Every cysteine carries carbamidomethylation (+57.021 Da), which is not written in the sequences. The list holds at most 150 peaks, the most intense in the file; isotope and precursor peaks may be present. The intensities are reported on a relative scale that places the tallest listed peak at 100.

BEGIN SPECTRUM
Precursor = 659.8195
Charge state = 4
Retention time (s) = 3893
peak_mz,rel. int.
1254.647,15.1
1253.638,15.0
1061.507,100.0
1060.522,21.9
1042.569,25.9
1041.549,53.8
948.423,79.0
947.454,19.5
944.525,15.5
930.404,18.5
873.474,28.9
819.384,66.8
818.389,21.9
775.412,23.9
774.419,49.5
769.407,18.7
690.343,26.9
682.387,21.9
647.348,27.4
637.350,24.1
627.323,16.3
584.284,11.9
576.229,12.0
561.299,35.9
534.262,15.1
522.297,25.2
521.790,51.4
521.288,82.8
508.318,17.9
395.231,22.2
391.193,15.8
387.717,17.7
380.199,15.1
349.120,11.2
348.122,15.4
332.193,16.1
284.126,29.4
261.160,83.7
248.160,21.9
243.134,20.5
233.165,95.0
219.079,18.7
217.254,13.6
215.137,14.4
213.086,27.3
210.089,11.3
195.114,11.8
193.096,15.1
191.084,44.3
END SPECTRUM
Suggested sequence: M[Oxidation]AETTLKENGYEPDPAVHEIFTK
Confidence: 0.99
Lower-ranked matches: -
Mods: oxidation on M1 | Theoretical neutral mass: 2635.2476 Da | Precursor error: +0.5 ppm | Explained intensity: 42% | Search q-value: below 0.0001 | Source protein: Formate acetyltransferase (pflB, A0A0H2ZQE4) | Residues: 120-142 | Order not shown by the fragments: M1-A2, T4-E12, P13-D14, T22-K23
Assignments:
191.08  a2
219.08  b2
248.16  y2
284.13  b3-CH4SO
348.12  b3
387.72  y6^2
395.23  y3
508.32  y4
521.29  y9^2
521.79  y9^2 iso1
522.30  y9^2 iso2
534.26  int(PAVHE)
627.32  y11^2
637.35  y5
647.35  int(PAVHEI)
774.42  y6
873.47  y7
944.53  y8
1041.55  y9
1253.64  y11
1254.65  y11 iso1

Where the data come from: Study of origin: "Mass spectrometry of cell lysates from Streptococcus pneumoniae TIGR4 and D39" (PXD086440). The study's record names Streptococcus pneumoniae TIGR4 and Streptococcus pneumoniae D39. Recorded for this sample: strain: TIGR4; genotype: wild type; material: cell lysate; extract: size-exclusion fractions 4-5, >10 kDa, SDS-PAGE band. The proteins underwent trypsin digestion. Instrument | Q Exactive HF.